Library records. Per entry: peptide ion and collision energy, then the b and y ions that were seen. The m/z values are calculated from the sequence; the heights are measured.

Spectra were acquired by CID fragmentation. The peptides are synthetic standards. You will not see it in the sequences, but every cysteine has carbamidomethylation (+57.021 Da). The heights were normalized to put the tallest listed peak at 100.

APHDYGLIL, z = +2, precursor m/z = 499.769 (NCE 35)
<peaks>
mass:169.097 y:1 id:b2
mass:211.095 y:1 id:b4++
mass:245.186 y:15 id:y2
mass:306.156 y:1 id:b3
mass:321.138 y:1 id:b6++
mass:358.270 y:1 id:y3
mass:377.680 y:6 id:b7++
mass:415.292 y:1 id:y4
mass:415.724 y:1 id:y7++
mass:434.222 y:100 id:b8++
mass:464.250 y:1 id:y8++
mass:578.355 y:1 id:y5
mass:584.246 y:2 id:b5
mass:641.268 y:1 id:b6
mass:693.382 y:1 id:y6
mass:754.352 y:62 id:b7
mass:830.441 y:1 id:y7
mass:867.436 y:55 id:b8
mass:927.493 y:1 id:y8
</peaks>

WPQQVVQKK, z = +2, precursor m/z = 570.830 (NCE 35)
<peaks>
mass:275.208 y:8 id:y2
mass:284.139 y:8 id:b2
mass:301.205 y:7 id:y5++
mass:365.235 y:2 id:y6++
mass:403.266 y:6 id:y3
mass:412.198 y:11 id:b3
mass:429.264 y:10 id:y7++
mass:477.790 y:100 id:y8++
mass:497.777 y:20 id:b8++
mass:502.335 y:15 id:y4
mass:540.257 y:25 id:b4
mass:601.403 y:10 id:y5
mass:639.325 y:8 id:b5
mass:729.462 y:13 id:y6
mass:738.393 y:13 id:b6
mass:857.520 y:29 id:y7
mass:866.452 y:18 id:b7
mass:954.573 y:11 id:y8
mass:994.547 y:34 id:b8
</peaks>

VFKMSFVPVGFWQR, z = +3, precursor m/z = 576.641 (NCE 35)
<peaks>
mass:175.119 y:2 id:y1
mass:188.123 y:1 id:b3++
mass:245.132 y:1 id:y3++
mass:247.144 y:1 id:b2
mass:297.159 y:1 id:b5++
mass:303.178 y:2 id:y2
mass:318.666 y:1 id:y4++
mass:347.177 y:2 id:y5++
mass:370.694 y:1 id:b6++
mass:375.239 y:2 id:b3
mass:396.711 y:1 id:y6++
mass:420.228 y:15 id:b7++
mass:445.238 y:100 id:y7++
mass:468.754 y:9 id:b8++
mass:489.257 y:8 id:y3
mass:494.772 y:5 id:y8++
mass:506.280 y:2 id:b4
mass:518.288 y:23 id:b9++
mass:546.799 y:6 id:b10++
mass:568.306 y:12 id:y9++
mass:593.312 y:5 id:b5
mass:611.822 y:1 id:y10++
mass:620.333 y:5 id:b11++
mass:636.325 y:8 id:y4
mass:677.342 y:2 id:y11++
mass:693.347 y:23 id:y5
mass:713.373 y:2 id:b12++
mass:740.380 y:8 id:b6
mass:741.390 y:7 id:y12++
mass:777.402 y:2 id:b13++
mass:792.415 y:5 id:y6
mass:814.924 y:1 id:y13++
mass:839.448 y:47 id:b7
mass:889.468 y:22 id:y7
mass:936.501 y:1 id:b8
mass:988.536 y:1 id:y8
mass:1035.570 y:1 id:b9
mass:1092.591 y:1 id:b10
mass:1135.605 y:1 id:y9
mass:1222.637 y:1 id:y10
mass:1239.659 y:1 id:b11
</peaks>

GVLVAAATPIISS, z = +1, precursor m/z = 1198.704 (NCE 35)
<peaks>
mass:369.250 y:1 id:b4
mass:440.287 y:3 id:b5
mass:511.324 y:7 id:b6
mass:516.303 y:22 id:y5
mass:582.361 y:12 id:b7
mass:617.350 y:21 id:y6
mass:683.409 y:96 id:b8
mass:688.388 y:6 id:y7
mass:759.425 y:7 id:y8
mass:780.461 y:3 id:b9
mass:830.462 y:6 id:y9
mass:893.545 y:33 id:b10
mass:929.530 y:3 id:y10
mass:1006.630 y:100 id:b11
mass:1042.614 y:2 id:y11
mass:1093.662 y:66 id:b12
mass:1141.683 y:1 id:y12
</peaks>

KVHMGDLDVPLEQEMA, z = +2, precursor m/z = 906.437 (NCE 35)
<peaks>
mass:350.138 y:1 id:y3
mass:365.230 y:1 id:b3
mass:448.718 y:1 id:b8++
mass:478.197 y:3 id:y4
mass:496.270 y:2 id:b4
mass:498.253 y:1 id:b9++
mass:546.779 y:1 id:b10++
mass:553.292 y:1 id:b5
mass:603.321 y:1 id:b11++
mass:607.239 y:1 id:y5
mass:667.842 y:1 id:b12++
mass:668.318 y:7 id:b6
mass:720.323 y:1 id:y6
mass:731.872 y:12 id:b13++
mass:781.403 y:5 id:b7
mass:792.855 y:1 id:y14++
mass:796.393 y:59 id:b14++
mass:817.376 y:77 id:y7
mass:842.389 y:2 id:y15++
mass:861.913 y:91 id:b15++
mass:896.429 y:14 id:b8
mass:916.444 y:8 id:y8
mass:995.498 y:100 id:b9
mass:1031.471 y:1 id:y9
mass:1092.551 y:2 id:b10
mass:1144.555 y:3 id:y10
mass:1205.635 y:9 id:b11
mass:1259.582 y:1 id:y11
mass:1316.604 y:3 id:y12
mass:1334.677 y:14 id:b12
mass:1447.644 y:2 id:y13
mass:1462.736 y:4 id:b13
mass:1584.703 y:2 id:y14
mass:1591.778 y:1 id:b14
mass:1683.772 y:1 id:y15
</peaks>

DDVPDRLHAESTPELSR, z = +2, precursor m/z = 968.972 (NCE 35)
<peaks>
mass:330.130 y:1 id:b3
mass:375.235 y:2 id:y3
mass:427.182 y:1 id:b4
mass:459.730 y:1 id:y8++
mass:474.730 y:1 id:b8++
mass:495.249 y:1 id:y9++
mass:504.278 y:1 id:y4
mass:510.249 y:1 id:b9++
mass:542.209 y:1 id:b5
mass:563.778 y:1 id:y10++
mass:574.770 y:1 id:b10++
mass:601.330 y:1 id:y5
mass:620.320 y:1 id:y11++
mass:668.810 y:1 id:b12++
mass:698.310 y:20 id:b6
mass:698.371 y:20 id:y12++
mass:702.378 y:1 id:y6
mass:717.336 y:1 id:b13++
mass:755.884 y:1 id:y13++
mass:781.858 y:1 id:b14++
mass:789.410 y:5 id:y7
mass:804.410 y:5 id:y14++
mass:811.394 y:1 id:b7
mass:838.400 y:1 id:b15++
mass:853.945 y:100 id:y15++
mass:881.916 y:1 id:b16++
mass:911.458 y:23 id:y16++
mass:918.453 y:2 id:y8
mass:948.453 y:2 id:b8
mass:989.490 y:1 id:y9
mass:1019.490 y:1 id:b9
mass:1126.549 y:2 id:y10
mass:1148.533 y:2 id:b10
mass:1235.565 y:1 id:b11
mass:1239.633 y:2 id:y11
mass:1336.613 y:1 id:b12
mass:1433.666 y:1 id:b13
mass:1510.761 y:1 id:y13
mass:1562.708 y:1 id:b14
mass:1675.792 y:1 id:b15
mass:1762.824 y:1 id:b16
</peaks>

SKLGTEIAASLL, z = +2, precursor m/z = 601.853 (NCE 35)
<peaks>
mass:216.134 y:24 id:b2
mass:245.186 y:34 id:y2
mass:329.218 y:9 id:b3
mass:332.218 y:23 id:y3
mass:365.211 y:1 id:b7++
mass:386.240 y:6 id:b4
mass:403.255 y:18 id:y4
mass:436.248 y:4 id:b9++
mass:474.292 y:42 id:y5
mass:479.764 y:22 id:b10++
mass:487.287 y:30 id:b5
mass:536.306 y:82 id:b11++
mass:558.337 y:11 id:y11++
mass:587.376 y:23 id:y6
mass:616.330 y:24 id:b6
mass:716.419 y:8 id:y7
mass:729.414 y:88 id:b7
mass:800.451 y:57 id:b8
mass:817.467 y:4 id:y8
mass:871.488 y:93 id:b9
mass:874.488 y:4 id:y9
mass:958.520 y:100 id:b10
mass:987.572 y:42 id:y10
mass:1071.604 y:48 id:b11
mass:1115.667 y:1 id:y11
</peaks>

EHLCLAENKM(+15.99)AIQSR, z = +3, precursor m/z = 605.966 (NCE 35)
<peaks>
mass:175.119 y:4 id:y1
mass:252.150 y:3 id:y4++
mass:262.151 y:4 id:y2
mass:267.109 y:7 id:b2
mass:327.157 y:2 id:b5++
mass:361.187 y:8 id:y6++
mass:380.193 y:14 id:b3
mass:390.210 y:13 id:y3
mass:425.234 y:8 id:y7++
mass:427.197 y:3 id:b7++
mass:482.256 y:34 id:y8++
mass:484.219 y:16 id:b8++
mass:503.294 y:15 id:y4
mass:540.224 y:19 id:b4
mass:546.777 y:16 id:y9++
mass:574.331 y:100 id:y5
mass:582.296 y:28 id:y10++
mass:638.838 y:34 id:y11++
mass:653.308 y:3 id:b5
mass:657.302 y:8 id:b11++
mass:713.844 y:7 id:b12++
mass:718.853 y:57 id:y12++
mass:721.366 y:18 id:y6
mass:724.345 y:8 id:b6
mass:775.395 y:94 id:y13++
mass:821.390 y:9 id:b14++
mass:849.461 y:4 id:y7
mass:853.387 y:16 id:b7
mass:963.504 y:2 id:y8
mass:967.430 y:7 id:b8
mass:1092.547 y:1 id:y9
mass:1095.525 y:3 id:b9
mass:1163.584 y:1 id:y10
mass:1426.682 y:1 id:b12
</peaks>

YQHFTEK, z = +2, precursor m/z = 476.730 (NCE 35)
<peaks>
mass:147.113 y:5 id:y1
mass:276.155 y:5 id:y2
mass:292.129 y:25 id:b2
mass:331.169 y:14 id:y5++
mass:377.203 y:11 id:y3
mass:395.198 y:8 id:y6++
mass:403.677 y:3 id:b6++
mass:429.188 y:23 id:b3
mass:524.271 y:14 id:y4
mass:576.257 y:7 id:b4
mass:661.330 y:100 id:y5
mass:677.304 y:7 id:b5
mass:789.389 y:4 id:y6
mass:806.347 y:16 id:b6
</peaks>